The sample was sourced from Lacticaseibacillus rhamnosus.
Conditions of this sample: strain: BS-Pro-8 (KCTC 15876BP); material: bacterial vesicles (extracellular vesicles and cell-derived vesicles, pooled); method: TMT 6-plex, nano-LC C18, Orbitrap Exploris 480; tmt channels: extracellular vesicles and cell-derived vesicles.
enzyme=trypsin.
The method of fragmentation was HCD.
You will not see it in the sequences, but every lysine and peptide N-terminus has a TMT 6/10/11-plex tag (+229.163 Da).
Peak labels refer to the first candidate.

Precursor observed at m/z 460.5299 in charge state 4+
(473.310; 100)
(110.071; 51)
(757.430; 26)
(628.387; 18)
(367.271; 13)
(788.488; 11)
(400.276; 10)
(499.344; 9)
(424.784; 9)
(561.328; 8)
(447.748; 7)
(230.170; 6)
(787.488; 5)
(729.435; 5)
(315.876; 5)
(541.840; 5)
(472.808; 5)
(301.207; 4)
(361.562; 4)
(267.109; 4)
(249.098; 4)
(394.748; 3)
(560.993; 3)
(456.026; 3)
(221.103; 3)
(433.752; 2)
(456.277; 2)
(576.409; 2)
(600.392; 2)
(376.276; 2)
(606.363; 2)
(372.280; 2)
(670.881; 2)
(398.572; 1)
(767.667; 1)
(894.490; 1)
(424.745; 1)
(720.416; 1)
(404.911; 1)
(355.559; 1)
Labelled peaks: 110.071 = immonium H, 230.170 = tag ion, 249.098 = int. EH-H2O, 267.109 = int. EH, 301.207 = b1, 315.876 = y4+++, 361.562 = y5+++, 367.271 = y2++, 372.280 = a2, 376.276 = y1, 400.276 = b2, 424.784 = y3++, 447.748 = b6++, 456.026 = precursor-H2O++++, 456.277 = precursor-NH3++++, 473.310 = y4++, 499.344 = b3, 541.840 = y5++, 600.392 = a4, 606.363 = y6++, 628.387 = b4, 670.881 = y7++, 720.416 = y8++, 729.435 = a5, 757.430 = b5, 894.490 = b6
Candidate sequences:
1. AVVEEHPDKK (confidence 99%)
Mods: only the fixed ones; Formula: C74[13C]12H142N17[15N]3O23; Calculated mass: 1838.0870 Da; Error: +1.9 ppm; Cleavages seen: 9 of 9; Precursor neutral mass: 1838.090 Da; Order taken from the database: none